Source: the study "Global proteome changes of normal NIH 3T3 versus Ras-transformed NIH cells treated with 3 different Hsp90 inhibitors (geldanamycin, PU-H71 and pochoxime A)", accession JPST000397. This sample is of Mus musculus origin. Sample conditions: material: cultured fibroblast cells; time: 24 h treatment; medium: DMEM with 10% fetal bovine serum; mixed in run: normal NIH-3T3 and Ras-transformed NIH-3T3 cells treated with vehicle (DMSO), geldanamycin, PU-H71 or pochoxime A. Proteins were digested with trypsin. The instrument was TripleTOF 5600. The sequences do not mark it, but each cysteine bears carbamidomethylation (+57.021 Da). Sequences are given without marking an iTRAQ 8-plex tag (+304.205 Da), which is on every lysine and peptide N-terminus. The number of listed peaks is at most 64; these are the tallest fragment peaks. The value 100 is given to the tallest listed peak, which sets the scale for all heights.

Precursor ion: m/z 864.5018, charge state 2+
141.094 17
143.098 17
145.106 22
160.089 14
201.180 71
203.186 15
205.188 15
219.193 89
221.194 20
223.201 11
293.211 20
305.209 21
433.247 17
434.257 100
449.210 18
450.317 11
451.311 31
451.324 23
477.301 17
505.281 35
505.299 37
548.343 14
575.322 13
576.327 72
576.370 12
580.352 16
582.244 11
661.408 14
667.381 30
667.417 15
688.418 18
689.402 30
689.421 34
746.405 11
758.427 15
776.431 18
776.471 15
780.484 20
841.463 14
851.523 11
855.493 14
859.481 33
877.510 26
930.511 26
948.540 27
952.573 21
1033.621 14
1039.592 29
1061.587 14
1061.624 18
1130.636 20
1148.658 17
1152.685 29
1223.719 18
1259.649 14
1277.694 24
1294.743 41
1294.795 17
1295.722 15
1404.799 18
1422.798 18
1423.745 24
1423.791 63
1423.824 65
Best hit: EAALSTALSEK
Probability: 99%
PTMs: only the fixed ones | Bond coverage: 10 of 10 | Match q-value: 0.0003 | Organism: Mus musculus | Measured neutral mass: 1726.989 Da
Fragment annotation:
141.094 17 ?
143.098 17 ?
145.106 22 ?
160.089 14 ?
201.180 71 ?
203.186 15 ?
205.188 15 ?
219.193 89 ?
221.194 20 ?
223.201 11 ?
293.211 20 ?
305.209 21 ?
433.247 17 ?
434.257 100 b1
449.210 18 ?
450.317 11 ?
451.311 31 ?
451.324 23 y1
477.301 17 a2
505.281 35 ?
505.299 37 b2
548.343 14 a3
575.322 13 ?
576.327 72 b3
576.370 12 ?
580.352 16 y2
582.244 11 ?
661.408 14 ?
667.381 30 y3
667.417 15 ?
688.418 18 ?
689.402 30 ?
689.421 34 b4
746.405 11 ?
758.427 15 b5-18
776.431 18 b5
776.471 15 ?
780.484 20 y4
841.463 14 ?
851.523 11 y5
855.493 14 prec-18^2
859.481 33 b6-18
877.510 26 b6
930.511 26 b7-18
948.540 27 b7
952.573 21 y6
1033.621 14 a8
1039.592 29 y7
1061.587 14 ?
1061.624 18 b8
1130.636 20 b9-18
1148.658 17 b9
1152.685 29 y8
1223.719 18 y9
1259.649 14 ?
1277.694 24 b10
1294.743 41 y10
1294.795 17 ?
1295.722 15 ?
1404.799 18 ?
1422.798 18 ?
1423.745 24 ?
1423.791 63 ?
1423.824 65 ?